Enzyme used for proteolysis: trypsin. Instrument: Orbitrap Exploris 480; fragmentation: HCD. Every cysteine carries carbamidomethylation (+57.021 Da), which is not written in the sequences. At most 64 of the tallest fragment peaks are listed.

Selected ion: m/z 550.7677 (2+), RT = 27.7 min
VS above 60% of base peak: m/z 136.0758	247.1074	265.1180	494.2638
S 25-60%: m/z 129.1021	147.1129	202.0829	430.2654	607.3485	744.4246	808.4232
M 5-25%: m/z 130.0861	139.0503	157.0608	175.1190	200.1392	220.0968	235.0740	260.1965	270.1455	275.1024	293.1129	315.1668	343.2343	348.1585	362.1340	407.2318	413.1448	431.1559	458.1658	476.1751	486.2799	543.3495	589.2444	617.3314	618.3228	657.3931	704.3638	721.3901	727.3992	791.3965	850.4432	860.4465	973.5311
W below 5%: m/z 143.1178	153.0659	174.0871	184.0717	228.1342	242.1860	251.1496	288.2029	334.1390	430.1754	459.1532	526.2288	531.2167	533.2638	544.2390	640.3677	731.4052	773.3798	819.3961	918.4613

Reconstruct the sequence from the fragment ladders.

The precursor's neutral mass is 1099.521 Da, given m/z 550.7677 and charge 2+.

Start at 19.018 (water plus a proton) and follow the y series from the C-terminus:
y1 147.1129: +128.0951 = K
y2 260.1965: +113.0836 = L/I
y3 407.2318: +147.0353 = M(+15.99)
y4 494.2638: +87.0320 = S
y5 607.3485: +113.0847 = L/I
y6 721.3901: +114.0416 = N
y7 808.4232: +87.0331 = S
Interval from the last y ion to the full peptide (MH+): 292.10 = a gap that fits E + Y (order open)

Together the steps give <292.10>SNLSM[+15.9949]LK, with each open stretch written as its mass. L is written for L/I.

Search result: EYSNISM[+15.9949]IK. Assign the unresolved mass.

- EY: calculated 292.106, observed 292.10
Its calculated mass is 1099.522 Da, and the precursor gives 1099.521.

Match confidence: confident, 99%
Assignments: 129.1021 [y1-H2O], 130.0861 [y1-NH3], 136.0758 [immonium Y], 147.1129 [y1], 174.0871 [int. SN-CO], 184.0717 [int. SN-H2O], 200.1392 [int. NI-CO], 202.0829 [int. SN], 228.1342 [int. NI], 235.0740 [int. SM[+15.9949]], 242.1860 [y2-H2O], 260.1965 [y2], 265.1180 [a2], 275.1024 [b2-H2O], 293.1129 [b2], 315.1668 [int. SNI], 343.2343 [y3-CH4SO], 348.1585 [int. ISM[+15.9949]], 362.1340 [b3-H2O], 407.2318 [y3], 430.2654 [y4-CH4SO], 476.1751 [b4-H2O], 494.2638 [y4], 543.3495 [y5-CH4SO], 607.3485 [y5], 657.3931 [y6-CH4SO], 704.3638 [y6-NH3], 721.3901 [y6], 744.4246 [y7-CH4SO], 791.3965 [y7-NH3], 808.4232 [y7]